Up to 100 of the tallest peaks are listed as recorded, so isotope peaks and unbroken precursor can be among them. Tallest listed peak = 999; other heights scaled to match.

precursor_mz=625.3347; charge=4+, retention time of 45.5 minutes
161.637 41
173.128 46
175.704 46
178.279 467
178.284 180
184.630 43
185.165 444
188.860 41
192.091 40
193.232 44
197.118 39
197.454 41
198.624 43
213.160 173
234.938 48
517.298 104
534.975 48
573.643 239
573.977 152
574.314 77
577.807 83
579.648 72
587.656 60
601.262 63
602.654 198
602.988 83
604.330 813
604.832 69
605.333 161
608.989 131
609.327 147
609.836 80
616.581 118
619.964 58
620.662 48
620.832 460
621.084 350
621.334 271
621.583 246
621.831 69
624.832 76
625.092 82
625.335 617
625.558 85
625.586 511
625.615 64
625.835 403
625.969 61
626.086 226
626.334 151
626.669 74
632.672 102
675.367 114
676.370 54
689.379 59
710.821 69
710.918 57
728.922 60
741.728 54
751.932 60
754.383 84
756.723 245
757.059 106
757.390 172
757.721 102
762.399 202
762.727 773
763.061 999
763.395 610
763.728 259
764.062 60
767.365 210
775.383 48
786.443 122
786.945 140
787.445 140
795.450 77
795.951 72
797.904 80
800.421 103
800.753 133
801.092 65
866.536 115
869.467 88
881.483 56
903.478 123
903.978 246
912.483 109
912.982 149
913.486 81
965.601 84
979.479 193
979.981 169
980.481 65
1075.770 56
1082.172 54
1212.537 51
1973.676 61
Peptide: VISLKPDLVLAHESSM(ox)SASADAIK (99%)
Formula: C108H184N28O37S | Monoisotopic mass: 2497.3098 Da | Share of listed intensity explained: 68% | Bond coverage: 13 of 23 | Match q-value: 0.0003 | Protein: Uncharacterized ABC transporter substrate-binding lipoprotein YvrC (yvrC, O34805) | Residues: 109-132 | Organism: Bacillus subtilis | Order not fixed by the main ion series: S3-K5, P6-L8, A11-H12, E13-S14, A20-K24
What each peak is: 517.298 [y(5)], 604.330 [y(6)], 675.367 [y(7)], 762.399 [y(8)], 1212.537 [y(12)], 710.821 [y(14)(2+)], 767.365 [y(15)(2+)], 979.479 [y(19)(2+)], 762.727 [y(22)(3+)], 800.421 [y(23)(3+)], 213.160 [b(2)], 866.536 [b(8)], 965.601 [b(9)], 751.932 [b(14)(2+)], 795.450 [b(15)(2+)], 579.648 [b(16)(3+)], 912.483 [b(17)(2+)], 786.443 [b(15)-H2O(2+)], 903.478 [b(17)-H2O(2+)], 903.978 [b(17)-NH3(2+)], 185.165 [a(2)], 620.832 [precursor-H2O(4+)], 621.084 [precursor-NH3(4+)], 625.335 [precursor(4+)], 605.333 [y(6) isotope], 621.334 [precursor-NH3(4+) isotope], 621.583 [precursor-NH3(4+) 2nd isotope], 621.831 [precursor-NH3(4+) 3rd isotope], 625.586 [precursor(4+) isotope], 625.835 [precursor(4+) 2nd isotope], 626.086 [precursor(4+) 3rd isotope], 676.370 [y(7) isotope], 763.061 [y(22)(3+) isotope], 763.395 [y(22)(3+) 2nd isotope], 763.728 [y(22)(3+) 3rd isotope], 786.945 [b(15)-H2O(2+) isotope], 787.445 [b(15)-H2O(2+) 2nd isotope], 795.951 [b(15)(2+) isotope], 800.753 [y(23)(3+) isotope], 801.092 [y(23)(3+) 2nd isotope], 912.982 [b(17)(2+) isotope], 913.486 [b(17)(2+) 2nd isotope], 979.981 [y(19)(2+) isotope], 980.481 [y(19)(2+) 2nd isotope]

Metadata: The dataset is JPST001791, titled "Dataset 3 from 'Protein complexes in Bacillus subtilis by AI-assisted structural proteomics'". Material from Bacillus subtilis subsp. subtilis str. 168 was analysed. The sample: strain: 168; material: cells, soluble proteome; treatment: in-cell crosslinking with DSSO; extract: crosslinked peptides enriched by cation exchange and size exclusion chromatography. Protein digestion was performed with trypsin. The data come from Orbitrap Fusion Lumos.